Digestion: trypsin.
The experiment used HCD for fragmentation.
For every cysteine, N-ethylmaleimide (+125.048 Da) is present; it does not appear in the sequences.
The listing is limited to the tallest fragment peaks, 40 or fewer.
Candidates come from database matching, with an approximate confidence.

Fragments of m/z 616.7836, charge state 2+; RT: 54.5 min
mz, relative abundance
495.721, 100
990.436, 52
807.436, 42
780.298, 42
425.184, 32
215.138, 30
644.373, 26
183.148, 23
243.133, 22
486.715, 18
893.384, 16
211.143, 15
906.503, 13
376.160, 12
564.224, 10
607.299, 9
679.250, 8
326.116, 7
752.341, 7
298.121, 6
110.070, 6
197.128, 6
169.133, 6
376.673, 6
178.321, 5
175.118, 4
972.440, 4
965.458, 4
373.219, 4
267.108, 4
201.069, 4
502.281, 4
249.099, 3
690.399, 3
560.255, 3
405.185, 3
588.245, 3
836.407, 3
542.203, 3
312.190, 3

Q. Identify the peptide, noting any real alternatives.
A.
1. LEPLTDGMHGY | 0.99

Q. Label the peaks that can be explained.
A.
mz,ion
110.070,immonium H
183.148,int(PL-CO)
211.143,int(PL)
215.138,a2+
243.133,b2+
312.190,a3+
376.160,y3+
486.715,y9-H2O++
495.721,y9++
564.224,y5+
679.250,y6+
780.298,y7+
893.384,y8+
990.436,y9+

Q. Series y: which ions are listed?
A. y3, y5, y6, y7, y8 and y9.

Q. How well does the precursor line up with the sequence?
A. The m/z should be 616.7844 in theory, so the error is -1.4 ppm.